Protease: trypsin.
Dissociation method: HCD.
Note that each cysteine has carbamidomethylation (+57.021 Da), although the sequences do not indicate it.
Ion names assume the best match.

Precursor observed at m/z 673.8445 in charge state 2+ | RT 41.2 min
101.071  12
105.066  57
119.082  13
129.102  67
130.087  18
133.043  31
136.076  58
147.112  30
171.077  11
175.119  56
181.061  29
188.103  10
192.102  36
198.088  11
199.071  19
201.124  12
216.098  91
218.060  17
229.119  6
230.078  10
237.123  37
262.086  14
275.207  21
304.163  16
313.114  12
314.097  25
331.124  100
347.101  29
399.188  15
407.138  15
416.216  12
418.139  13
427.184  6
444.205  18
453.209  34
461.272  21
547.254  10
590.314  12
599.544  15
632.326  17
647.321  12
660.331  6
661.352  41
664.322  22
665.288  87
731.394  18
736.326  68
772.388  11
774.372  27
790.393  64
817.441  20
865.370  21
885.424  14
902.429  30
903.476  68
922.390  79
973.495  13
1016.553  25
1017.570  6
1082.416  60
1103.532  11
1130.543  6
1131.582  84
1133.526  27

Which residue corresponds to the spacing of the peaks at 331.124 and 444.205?
The gap amounts to 113.081; the matching residue is leucine or isoleucine (L/I) at residue mass 113.084.

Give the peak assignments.
y1 +K 147.112
y2 +K 275.207
y4 +GE 461.272
y5 +E 590.314
y6 +A 661.352
y7 +E 790.393
y8 +L 903.476
y9 +L 1016.553
y10 +D 1131.582
b2 +SQ 216.098
b3 +D 331.124
b4 +L 444.205
y1-H2O 129.102
y1-NH3 130.087
y7-H2O 772.388
b2-H2O 198.088
b2-NH3 199.071
b3-H2O 313.114
b3-NH3 314.097
b4-NH3 427.184
a2 188.103
a4 416.216
imm. Q 101.071

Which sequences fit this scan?
SQDLLEAEGEKK 99%

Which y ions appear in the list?
y1, y2, y4, y5, y6, y7, y8, y9 and y10.

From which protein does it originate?
Maestro heat-like repeat-containing protein family member 7 (MROH7, Q68CQ1), residues 445 to 456.